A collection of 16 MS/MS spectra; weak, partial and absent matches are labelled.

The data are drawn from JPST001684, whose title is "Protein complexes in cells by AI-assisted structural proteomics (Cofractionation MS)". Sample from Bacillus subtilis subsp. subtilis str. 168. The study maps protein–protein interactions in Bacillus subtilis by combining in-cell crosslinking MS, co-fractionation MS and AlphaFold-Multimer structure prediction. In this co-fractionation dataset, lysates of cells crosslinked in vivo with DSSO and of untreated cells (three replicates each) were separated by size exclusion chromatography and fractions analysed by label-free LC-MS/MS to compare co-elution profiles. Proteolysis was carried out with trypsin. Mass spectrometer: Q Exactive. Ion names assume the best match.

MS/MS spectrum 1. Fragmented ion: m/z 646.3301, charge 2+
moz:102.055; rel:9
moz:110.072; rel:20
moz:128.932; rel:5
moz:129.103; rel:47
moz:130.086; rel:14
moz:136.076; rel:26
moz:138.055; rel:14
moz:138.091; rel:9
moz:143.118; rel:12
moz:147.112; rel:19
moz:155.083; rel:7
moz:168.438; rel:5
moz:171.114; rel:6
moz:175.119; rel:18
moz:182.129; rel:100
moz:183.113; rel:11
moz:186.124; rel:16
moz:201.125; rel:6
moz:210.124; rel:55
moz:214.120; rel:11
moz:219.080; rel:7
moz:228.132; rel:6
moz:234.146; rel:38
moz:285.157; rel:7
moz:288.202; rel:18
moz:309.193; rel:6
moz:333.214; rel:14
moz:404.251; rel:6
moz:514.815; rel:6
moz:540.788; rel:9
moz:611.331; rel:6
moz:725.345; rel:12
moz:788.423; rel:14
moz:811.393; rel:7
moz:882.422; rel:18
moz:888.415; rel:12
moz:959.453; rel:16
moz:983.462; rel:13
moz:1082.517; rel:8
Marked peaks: -
Possible sequences: no reliable match

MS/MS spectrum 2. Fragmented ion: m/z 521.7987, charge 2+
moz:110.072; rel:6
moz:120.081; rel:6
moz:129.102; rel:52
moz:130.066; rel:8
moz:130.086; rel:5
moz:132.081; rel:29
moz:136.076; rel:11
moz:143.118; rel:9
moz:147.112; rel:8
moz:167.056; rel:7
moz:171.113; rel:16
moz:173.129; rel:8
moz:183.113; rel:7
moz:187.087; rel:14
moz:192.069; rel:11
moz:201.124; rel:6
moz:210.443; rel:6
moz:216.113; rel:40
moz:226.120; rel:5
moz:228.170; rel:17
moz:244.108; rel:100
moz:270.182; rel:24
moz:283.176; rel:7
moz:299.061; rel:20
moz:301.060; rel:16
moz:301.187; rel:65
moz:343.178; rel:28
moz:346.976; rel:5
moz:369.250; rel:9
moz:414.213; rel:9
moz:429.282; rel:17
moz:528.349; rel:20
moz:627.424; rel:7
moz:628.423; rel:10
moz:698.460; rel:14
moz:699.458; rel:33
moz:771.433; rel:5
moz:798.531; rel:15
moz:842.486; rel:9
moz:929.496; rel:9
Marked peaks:
m/z 842.486: y(8)
m/z 929.496: y(9)
m/z 173.129: a(2)
m/z 183.113: b(2)-H2O
m/z 201.124: b(2)
m/z 771.433: y(7)
Possible sequences: {"ISAGPD(+14.02)LISR": "35%", "ISAGPDLISR(+14.02)": "5%"}
Localization is not certain.

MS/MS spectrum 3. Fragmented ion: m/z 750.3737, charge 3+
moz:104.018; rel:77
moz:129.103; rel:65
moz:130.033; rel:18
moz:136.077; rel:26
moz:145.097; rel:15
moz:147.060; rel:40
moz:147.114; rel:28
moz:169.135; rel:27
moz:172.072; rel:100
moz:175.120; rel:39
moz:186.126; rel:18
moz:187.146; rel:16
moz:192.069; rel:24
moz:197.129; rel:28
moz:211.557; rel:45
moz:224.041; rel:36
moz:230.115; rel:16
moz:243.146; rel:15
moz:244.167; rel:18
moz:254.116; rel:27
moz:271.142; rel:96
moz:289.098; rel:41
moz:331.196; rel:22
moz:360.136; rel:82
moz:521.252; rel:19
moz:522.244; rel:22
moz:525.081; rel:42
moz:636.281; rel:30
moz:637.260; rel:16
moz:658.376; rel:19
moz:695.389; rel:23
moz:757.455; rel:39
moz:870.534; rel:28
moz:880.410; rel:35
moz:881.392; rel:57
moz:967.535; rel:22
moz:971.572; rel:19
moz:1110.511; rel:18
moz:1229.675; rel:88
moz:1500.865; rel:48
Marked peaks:
m/z 360.136: b(3)
m/z 289.098: b(2)
m/z 147.060: a(1)
m/z 175.120: y(1)
m/z 880.410: y(7)
m/z 636.281: y(5)
m/z 521.252: y(4)
Possible sequences: {"C[+71.0371]NALGKPVITATQ[+0.9840]MLDSMQR": "50%", "C[+71.0371]NALGKPVITATQMLDSMQ[+0.9840]R": "25%"}
Localization is not certain.

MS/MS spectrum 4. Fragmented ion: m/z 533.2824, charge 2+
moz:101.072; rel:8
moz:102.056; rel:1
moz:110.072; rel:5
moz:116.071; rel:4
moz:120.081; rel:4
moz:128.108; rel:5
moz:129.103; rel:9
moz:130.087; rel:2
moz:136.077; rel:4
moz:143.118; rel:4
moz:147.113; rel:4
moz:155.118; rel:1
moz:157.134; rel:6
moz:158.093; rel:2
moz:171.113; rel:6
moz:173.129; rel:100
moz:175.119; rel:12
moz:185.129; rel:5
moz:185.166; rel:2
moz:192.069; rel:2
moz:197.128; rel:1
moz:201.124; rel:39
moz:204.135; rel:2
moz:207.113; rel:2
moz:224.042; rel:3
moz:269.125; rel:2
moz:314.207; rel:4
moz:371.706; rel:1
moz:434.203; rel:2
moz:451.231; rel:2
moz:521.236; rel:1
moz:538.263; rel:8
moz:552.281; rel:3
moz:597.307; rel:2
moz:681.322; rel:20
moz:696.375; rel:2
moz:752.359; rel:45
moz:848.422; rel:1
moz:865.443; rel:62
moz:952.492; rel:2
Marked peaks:
m/z 173.129: a(2)
m/z 865.443: y(7)
m/z 752.359: y(6)
m/z 201.124: b(2)
m/z 681.322: y(5)
m/z 175.119: y(1)
m/z 538.263: y(4)
m/z 157.134: internal-IA-CO
m/z 185.129: internal-IA
m/z 314.207: b(3)
m/z 120.081: imm(F)
m/z 434.203: y(3)-NH3
m/z 158.093: y(1)-NH3
m/z 451.231: y(3)
m/z 521.236: y(4)-NH3
m/z 102.056: imm(E)
m/z 848.422: y(7)-NH3
Possible sequences: {"TVIAE(+14.02)SFER": "90%"}
Protein match: Aconitate hydratase A (citB, P09339); Protein's organism: Bacillus subtilis

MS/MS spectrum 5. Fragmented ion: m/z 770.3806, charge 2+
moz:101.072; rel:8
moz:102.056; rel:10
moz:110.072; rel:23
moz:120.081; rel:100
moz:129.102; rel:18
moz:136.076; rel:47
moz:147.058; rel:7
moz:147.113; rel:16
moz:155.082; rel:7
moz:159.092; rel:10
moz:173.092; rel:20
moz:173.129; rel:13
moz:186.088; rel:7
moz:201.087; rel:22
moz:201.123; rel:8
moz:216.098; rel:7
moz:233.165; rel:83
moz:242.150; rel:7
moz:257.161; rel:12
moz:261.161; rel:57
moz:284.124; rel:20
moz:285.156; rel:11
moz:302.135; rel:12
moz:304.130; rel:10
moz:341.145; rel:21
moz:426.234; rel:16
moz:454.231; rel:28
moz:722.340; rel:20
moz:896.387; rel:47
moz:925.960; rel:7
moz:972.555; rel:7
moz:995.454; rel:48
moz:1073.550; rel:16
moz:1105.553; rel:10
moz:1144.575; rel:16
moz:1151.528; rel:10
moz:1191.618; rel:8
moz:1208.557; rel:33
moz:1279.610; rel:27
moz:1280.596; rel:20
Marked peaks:
m/z 120.081: imm(F)
m/z 233.165: a(2)
m/z 261.161: b(2)
m/z 995.454: y(8)
m/z 896.387: y(7)
m/z 136.076: imm(Y)
m/z 1208.557: y(11)
m/z 1279.610: y(12)
m/z 722.340: y(6)
m/z 129.102: y(1)-H2O
m/z 147.113: y(1)
m/z 285.156: internal-AGGV
m/z 1151.528: y(10)
m/z 186.088: internal-AGG
Possible sequences: {"LFAGGVVC[+71.0371]YTN[-17.0265]DVK": "35%"}

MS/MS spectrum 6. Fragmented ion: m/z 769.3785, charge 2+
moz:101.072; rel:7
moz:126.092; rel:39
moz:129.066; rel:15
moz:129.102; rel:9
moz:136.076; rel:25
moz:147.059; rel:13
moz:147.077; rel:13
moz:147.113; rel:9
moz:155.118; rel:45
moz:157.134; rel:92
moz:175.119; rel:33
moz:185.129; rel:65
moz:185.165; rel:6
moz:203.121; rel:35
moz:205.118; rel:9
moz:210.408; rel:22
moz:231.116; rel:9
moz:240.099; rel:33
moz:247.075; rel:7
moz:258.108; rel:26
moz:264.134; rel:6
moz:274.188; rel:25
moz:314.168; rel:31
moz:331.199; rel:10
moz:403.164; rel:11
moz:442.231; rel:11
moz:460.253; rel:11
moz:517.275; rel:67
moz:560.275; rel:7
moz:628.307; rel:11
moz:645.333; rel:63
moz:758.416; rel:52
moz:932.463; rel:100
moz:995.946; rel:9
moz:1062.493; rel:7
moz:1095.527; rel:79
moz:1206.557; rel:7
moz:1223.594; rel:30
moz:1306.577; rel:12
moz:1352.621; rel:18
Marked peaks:
m/z 932.463: y(8)
m/z 157.134: a(2)
m/z 1095.527: y(9)
m/z 517.275: y(5)
m/z 185.129: b(2)
m/z 645.333: y(6)
m/z 758.416: y(7)
m/z 175.119: y(1)
m/z 240.099: internal-EQ-H2O
m/z 314.168: b(3)
m/z 1223.594: y(10)
m/z 258.108: internal-EQ
m/z 274.188: y(2)
m/z 136.076: imm(Y)
m/z 1352.621: y(11)
m/z 628.307: y(6)-NH3
m/z 442.231: b(4)
m/z 460.253: y(4)
m/z 101.072: imm(Q)
m/z 1206.557: y(10)-NH3
Possible sequences: {"ALEQYC[+71.0371]IQGGEVR picked at isotope +1": "90%"}
Protein match: Altronate oxidoreductase (uxaB, O34354); Protein's organism: Bacillus subtilis

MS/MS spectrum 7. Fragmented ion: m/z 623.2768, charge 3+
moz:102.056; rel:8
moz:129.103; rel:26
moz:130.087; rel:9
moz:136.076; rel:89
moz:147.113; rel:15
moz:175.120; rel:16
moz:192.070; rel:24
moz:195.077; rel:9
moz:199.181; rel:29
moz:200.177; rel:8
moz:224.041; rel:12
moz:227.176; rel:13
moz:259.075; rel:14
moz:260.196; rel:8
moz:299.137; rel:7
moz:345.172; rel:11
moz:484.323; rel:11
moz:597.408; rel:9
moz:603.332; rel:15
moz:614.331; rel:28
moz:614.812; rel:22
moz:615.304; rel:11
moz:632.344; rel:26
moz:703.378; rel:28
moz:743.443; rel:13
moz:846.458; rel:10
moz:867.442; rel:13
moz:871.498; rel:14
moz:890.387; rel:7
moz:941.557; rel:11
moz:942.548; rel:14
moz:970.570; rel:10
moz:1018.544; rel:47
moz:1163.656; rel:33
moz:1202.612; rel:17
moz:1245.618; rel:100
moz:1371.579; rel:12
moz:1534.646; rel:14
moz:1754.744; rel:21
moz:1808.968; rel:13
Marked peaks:
m/z 136.076: imm(Y)
m/z 129.103: y(1)-H2O
m/z 1754.744: y(15)
m/z 147.113: y(1)
m/z 1534.646: y(13)
m/z 1371.579: y(12)
m/z 130.087: y(1)-NH3
m/z 260.196: y(2)
m/z 102.056: imm(E)
m/z 890.387: y(8)
Possible sequences: {"IGYYTQDHSEMN(-17.03)GELK": "35%"}

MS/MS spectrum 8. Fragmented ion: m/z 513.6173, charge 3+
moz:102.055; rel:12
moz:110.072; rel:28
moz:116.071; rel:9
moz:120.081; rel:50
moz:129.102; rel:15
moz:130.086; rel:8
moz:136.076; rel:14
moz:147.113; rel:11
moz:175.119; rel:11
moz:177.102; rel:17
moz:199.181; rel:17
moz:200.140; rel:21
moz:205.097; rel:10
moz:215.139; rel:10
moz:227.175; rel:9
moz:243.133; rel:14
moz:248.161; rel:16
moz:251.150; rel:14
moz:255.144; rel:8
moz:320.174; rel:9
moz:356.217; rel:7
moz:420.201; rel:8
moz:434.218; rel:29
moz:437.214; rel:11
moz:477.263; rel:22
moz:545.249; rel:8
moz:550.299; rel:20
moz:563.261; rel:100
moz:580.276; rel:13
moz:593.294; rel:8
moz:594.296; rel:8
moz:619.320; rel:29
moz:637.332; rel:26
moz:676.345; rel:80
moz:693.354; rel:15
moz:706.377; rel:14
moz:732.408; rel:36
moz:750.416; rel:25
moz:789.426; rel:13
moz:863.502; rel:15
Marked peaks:
m/z 563.261: y(4)
m/z 676.345: y(5)
m/z 732.408: b(7)-H2O
m/z 619.320: b(6)-H2O
m/z 110.072: imm(H)
m/z 637.332: b(6)
m/z 750.416: b(7)
m/z 550.299: b(5)
m/z 199.181: internal-IL-CO
m/z 863.502: b(8)
m/z 251.150: internal-LH
m/z 243.133: internal-EL
m/z 789.426: y(6)
m/z 102.055: imm(E)
m/z 437.214: b(4)
m/z 175.119: y(1)
m/z 215.139: internal-EL-CO
m/z 227.175: internal-IL
m/z 420.201: y(3)
m/z 545.249: y(4)-H2O
Possible sequences: {"GELHLSILIE(+14.02)NMR": "85%"}
Protein match: Large ribosomal subunit assembly factor BipA (bipA, O07631); Protein's organism: Bacillus subtilis

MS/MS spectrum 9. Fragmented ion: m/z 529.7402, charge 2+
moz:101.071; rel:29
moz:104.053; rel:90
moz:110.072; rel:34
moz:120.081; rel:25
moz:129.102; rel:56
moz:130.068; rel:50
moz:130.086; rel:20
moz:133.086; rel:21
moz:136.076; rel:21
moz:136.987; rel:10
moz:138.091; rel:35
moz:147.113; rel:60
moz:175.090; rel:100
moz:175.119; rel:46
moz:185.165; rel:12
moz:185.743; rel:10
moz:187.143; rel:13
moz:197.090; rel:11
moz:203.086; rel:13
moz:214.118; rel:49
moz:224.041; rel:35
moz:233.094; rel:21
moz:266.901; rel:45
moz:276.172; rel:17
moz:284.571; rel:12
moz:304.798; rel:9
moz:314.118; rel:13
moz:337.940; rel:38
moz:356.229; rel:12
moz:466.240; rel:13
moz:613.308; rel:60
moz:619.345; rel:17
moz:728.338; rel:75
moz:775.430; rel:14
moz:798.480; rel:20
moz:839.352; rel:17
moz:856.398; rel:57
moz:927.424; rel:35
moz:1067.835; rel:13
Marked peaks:
m/z 175.090: a(2)
m/z 104.053: imm(M)
m/z 728.338: y(5)
m/z 613.308: y(4)
m/z 856.398: y(6)
m/z 927.424: y(7)
m/z 101.071: imm(Q)
m/z 120.081: imm(F)
m/z 136.076: imm(Y)
m/z 839.352: y(6)-NH3
m/z 314.118: b(3)-NH3
m/z 203.086: b(2)
m/z 466.240: y(3)
Possible sequences: {"MAQDFNYR(+14.02)": "30%"}

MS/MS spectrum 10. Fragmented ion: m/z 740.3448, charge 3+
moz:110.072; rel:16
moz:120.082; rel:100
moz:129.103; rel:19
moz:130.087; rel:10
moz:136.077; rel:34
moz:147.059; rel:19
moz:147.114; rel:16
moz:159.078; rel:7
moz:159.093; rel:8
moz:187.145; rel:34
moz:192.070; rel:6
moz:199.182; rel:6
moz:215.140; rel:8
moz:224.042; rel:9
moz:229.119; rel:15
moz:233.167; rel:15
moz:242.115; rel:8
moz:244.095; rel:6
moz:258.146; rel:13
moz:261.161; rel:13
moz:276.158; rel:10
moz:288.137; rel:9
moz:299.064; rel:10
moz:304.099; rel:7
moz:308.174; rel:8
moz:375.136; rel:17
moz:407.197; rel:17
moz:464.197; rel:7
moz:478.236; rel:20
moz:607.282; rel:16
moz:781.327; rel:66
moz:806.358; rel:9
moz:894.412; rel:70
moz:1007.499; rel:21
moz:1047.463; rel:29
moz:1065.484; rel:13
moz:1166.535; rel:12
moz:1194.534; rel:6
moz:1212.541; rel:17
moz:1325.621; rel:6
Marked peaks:
m/z 120.082: imm(F)
m/z 894.412: y(7)
m/z 781.327: y(6)
m/z 136.077: imm(Y)
m/z 187.145: internal-LT-CO
m/z 1047.463: b(9)-H2O
m/z 1007.499: y(8)
m/z 478.236: y(4)
m/z 129.103: y(1)-H2O
m/z 375.136: internal-C[+71.0371]EA
m/z 1212.541: b(10)
m/z 407.197: y(3)
m/z 110.072: imm(H)
m/z 607.282: y(5)
m/z 147.114: y(1)
m/z 233.167: internal-FI-CO
m/z 229.119: internal-N[+0.9840]L
m/z 261.161: internal-FI
m/z 258.146: y(2)-H2O
m/z 1065.484: b(9)
m/z 276.158: y(2)
m/z 130.087: y(1)-NH3
m/z 288.137: internal-LC[+71.0371]
m/z 806.358: b(6)
m/z 215.140: internal-LT
m/z 304.099: internal-C[+71.0371]E
m/z 464.197: b(3)
m/z 159.078: internal-TG
m/z 1325.621: b(11)
m/z 1194.534: b(10)-H2O
Possible sequences: {"YYHNN[+0.9840]LTGTFILC[+71.0371]EAMEK": "45%", "YYHN[+0.9840]NLTGTFILC[+71.0371]EAMEK": "45%"}
Localization is not certain.
Protein match: UDP-glucose 4-epimerase (galE, P55180); Protein's organism: Bacillus subtilis

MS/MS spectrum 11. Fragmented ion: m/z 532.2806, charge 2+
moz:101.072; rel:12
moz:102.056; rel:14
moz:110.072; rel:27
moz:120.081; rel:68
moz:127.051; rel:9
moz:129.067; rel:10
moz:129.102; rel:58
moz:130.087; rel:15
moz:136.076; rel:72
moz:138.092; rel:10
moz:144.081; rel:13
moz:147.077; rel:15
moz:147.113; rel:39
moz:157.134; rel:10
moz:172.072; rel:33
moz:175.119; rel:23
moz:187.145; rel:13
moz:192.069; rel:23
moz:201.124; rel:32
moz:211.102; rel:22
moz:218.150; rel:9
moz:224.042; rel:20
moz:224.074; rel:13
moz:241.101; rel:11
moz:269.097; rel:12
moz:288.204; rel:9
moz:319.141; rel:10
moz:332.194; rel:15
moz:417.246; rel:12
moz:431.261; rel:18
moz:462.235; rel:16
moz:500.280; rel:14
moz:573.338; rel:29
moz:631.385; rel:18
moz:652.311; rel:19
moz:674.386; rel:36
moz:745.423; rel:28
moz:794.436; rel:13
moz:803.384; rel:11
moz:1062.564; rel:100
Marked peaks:
m/z 120.081: imm(F)
m/z 674.386: y(6)
m/z 172.072: b(2)
m/z 573.338: y(5)
m/z 745.423: y(7)
m/z 175.119: y(1)
m/z 417.246: y(3)
m/z 319.141: b(3)
Possible sequences: {"GNFATGVVE(+14.02)R": "85%"}
Protein match: Uncharacterized protein YqhY (yqhY, P54519); Protein's organism: Bacillus subtilis

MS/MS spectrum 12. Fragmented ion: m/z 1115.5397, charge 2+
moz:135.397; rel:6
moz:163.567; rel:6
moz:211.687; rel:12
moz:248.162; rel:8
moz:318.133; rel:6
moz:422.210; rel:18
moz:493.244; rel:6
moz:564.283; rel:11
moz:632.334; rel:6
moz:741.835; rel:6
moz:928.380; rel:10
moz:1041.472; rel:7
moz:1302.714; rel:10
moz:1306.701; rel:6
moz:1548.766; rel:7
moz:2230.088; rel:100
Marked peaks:
m/z 2230.088: precursor
m/z 422.210: y(3)
m/z 564.283: y(5)
m/z 1302.714: y(13)
m/z 928.380: b(8)
m/z 248.162: y(2)
m/z 1548.766: y(15)
m/z 1041.472: b(9)
m/z 741.835: b(14)^2+
m/z 318.133: b(3)
m/z 493.244: y(4)
Possible sequences: {"STEINHDMLVAAAEAIAAC[+71.0371]TK": "90%"}
Protein match: NAD-dependent malic enzyme 1 (mleA, P54572); Protein's organism: Bacillus subtilis

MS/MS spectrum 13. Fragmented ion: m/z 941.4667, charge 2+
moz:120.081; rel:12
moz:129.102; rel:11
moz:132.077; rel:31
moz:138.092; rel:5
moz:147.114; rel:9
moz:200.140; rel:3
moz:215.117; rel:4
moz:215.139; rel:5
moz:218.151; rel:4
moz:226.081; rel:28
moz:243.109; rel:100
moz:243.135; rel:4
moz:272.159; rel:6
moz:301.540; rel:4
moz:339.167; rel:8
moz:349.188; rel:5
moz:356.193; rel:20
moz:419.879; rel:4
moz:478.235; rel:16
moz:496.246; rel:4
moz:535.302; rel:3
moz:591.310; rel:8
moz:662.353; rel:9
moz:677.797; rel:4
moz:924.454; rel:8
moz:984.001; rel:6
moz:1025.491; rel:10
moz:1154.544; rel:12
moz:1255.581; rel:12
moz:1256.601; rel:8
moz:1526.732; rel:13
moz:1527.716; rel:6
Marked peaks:
m/z 243.109: b(2)
m/z 226.081: b(2)-NH3
m/z 356.193: b(3)
m/z 478.235: y(4)
m/z 1526.732: y(14)
m/z 120.081: imm(F)
m/z 1154.544: y(10)
m/z 1255.581: y(11)
m/z 129.102: y(1)-H2O
m/z 1025.491: y(9)
m/z 662.353: y(6)
m/z 147.114: y(1)
m/z 591.310: y(5)
m/z 339.167: b(3)-NH3
m/z 924.454: y(8)
m/z 272.159: internal-IGT
m/z 215.139: internal-TL
m/z 349.188: y(3)
m/z 218.151: y(2)
m/z 215.117: a(2)
m/z 243.135: internal-IE
m/z 496.246: b(5)-H2O
m/z 200.140: y(2)-H2O
Possible sequences: {"NQIGTLTETFDAIEMAK": "99%"}
Protein match: Enolase (eno, P37869); Protein's organism: Bacillus subtilis

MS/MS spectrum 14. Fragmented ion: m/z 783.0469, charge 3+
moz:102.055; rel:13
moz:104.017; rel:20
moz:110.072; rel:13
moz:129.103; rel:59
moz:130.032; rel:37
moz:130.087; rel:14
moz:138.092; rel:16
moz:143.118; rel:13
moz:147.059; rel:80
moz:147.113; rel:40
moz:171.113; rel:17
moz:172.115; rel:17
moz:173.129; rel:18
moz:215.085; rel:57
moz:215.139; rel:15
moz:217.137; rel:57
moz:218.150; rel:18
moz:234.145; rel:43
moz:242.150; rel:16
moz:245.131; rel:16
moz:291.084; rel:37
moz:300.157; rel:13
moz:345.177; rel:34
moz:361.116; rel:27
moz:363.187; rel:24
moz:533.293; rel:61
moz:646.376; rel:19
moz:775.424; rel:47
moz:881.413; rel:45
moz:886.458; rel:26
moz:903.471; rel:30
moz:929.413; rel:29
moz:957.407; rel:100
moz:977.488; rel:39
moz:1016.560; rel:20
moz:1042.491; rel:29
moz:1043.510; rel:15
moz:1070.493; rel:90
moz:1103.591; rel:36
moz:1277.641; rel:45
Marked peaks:
m/z 957.407: b(9)
m/z 1070.493: b(10)
m/z 533.293: y(5)
m/z 129.103: y(1)-H2O
m/z 217.137: internal-MI-CO
m/z 775.424: y(7)
m/z 1277.641: y(11)
m/z 234.145: y(2)
m/z 147.113: y(1)
m/z 1103.591: y(10)
m/z 345.177: y(3)-H2O
m/z 903.471: y(8)
m/z 1042.491: a(10)
m/z 929.413: a(9)
m/z 886.458: y(8)-NH3
m/z 363.187: y(3)
m/z 1016.560: y(9)
m/z 646.376: y(6)
m/z 171.113: internal-LG
m/z 245.131: internal-MI
m/z 242.150: internal-LQ
m/z 130.087: y(1)-NH3
m/z 102.055: imm(E)
m/z 143.118: internal-LG-CO
m/z 300.157: internal-ELG
Possible sequences: {"LRGEESN[-17.0265]GMIC[+71.0371]SLQELGIESK": "35%"}

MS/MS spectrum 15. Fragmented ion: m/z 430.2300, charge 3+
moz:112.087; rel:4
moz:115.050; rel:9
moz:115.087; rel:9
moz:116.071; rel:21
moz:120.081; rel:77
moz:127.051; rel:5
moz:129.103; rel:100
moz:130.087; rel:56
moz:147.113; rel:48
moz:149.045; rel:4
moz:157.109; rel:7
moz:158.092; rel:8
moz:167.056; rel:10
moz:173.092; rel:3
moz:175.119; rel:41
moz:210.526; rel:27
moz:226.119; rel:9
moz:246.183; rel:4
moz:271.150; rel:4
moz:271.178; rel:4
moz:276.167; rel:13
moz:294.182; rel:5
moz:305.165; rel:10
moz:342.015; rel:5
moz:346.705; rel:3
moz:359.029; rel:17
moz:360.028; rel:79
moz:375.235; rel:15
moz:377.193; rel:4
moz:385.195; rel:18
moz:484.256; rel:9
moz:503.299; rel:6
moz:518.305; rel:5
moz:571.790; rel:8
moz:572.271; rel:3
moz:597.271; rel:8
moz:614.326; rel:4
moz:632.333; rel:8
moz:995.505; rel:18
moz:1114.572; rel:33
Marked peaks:
m/z 129.103: y(1)-H2O
m/z 120.081: imm(F)
m/z 130.087: y(1)-NH3
m/z 147.113: y(1)
m/z 1114.572: y(9)-H2O
m/z 995.505: b(8)
m/z 385.195: b(3)
m/z 597.271: b(5)
m/z 571.790: b(9)^2+
m/z 294.182: y(2)
m/z 112.087: imm(R-NH3)
m/z 271.150: b(2)
m/z 377.193: b(6)^2+
m/z 346.705: y(5)^2+
Possible sequences: {"RNNPDRVE(+14.02)FK": "80%", "RNNPDR(+14.02)VEFK": "5%"}
Localization is not certain.
Protein match: Large ribosomal subunit protein bL33A (rpmGA, P56849); Protein's organism: Bacillus subtilis

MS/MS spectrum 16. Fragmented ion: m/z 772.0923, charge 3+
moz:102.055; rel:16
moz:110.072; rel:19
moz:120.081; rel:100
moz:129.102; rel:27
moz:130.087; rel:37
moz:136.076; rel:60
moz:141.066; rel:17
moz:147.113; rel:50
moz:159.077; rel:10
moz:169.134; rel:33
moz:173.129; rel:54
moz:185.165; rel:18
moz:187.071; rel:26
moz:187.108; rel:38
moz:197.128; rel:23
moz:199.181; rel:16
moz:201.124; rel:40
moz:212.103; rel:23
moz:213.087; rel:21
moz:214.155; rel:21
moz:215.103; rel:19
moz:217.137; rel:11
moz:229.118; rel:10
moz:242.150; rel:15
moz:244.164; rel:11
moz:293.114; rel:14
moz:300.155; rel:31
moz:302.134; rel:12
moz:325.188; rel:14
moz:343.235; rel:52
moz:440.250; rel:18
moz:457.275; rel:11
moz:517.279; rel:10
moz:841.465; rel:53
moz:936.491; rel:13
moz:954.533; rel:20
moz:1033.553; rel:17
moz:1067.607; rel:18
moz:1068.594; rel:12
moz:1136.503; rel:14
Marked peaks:
m/z 136.076: imm(Y)
m/z 841.465: y(7)
m/z 147.113: y(1)
m/z 130.087: y(1)-NH3
m/z 129.102: y(1)-H2O
m/z 214.155: a(2)
m/z 954.533: y(8)
m/z 110.072: imm(H)
m/z 1067.607: y(9)
m/z 102.055: imm(E)
m/z 242.150: b(2)
m/z 325.188: b(3)-H2O
m/z 302.134: internal-VSD
m/z 244.164: y(2)
Possible sequences: {"QLTVVSDVYELIIPIHYSPK": "80%"}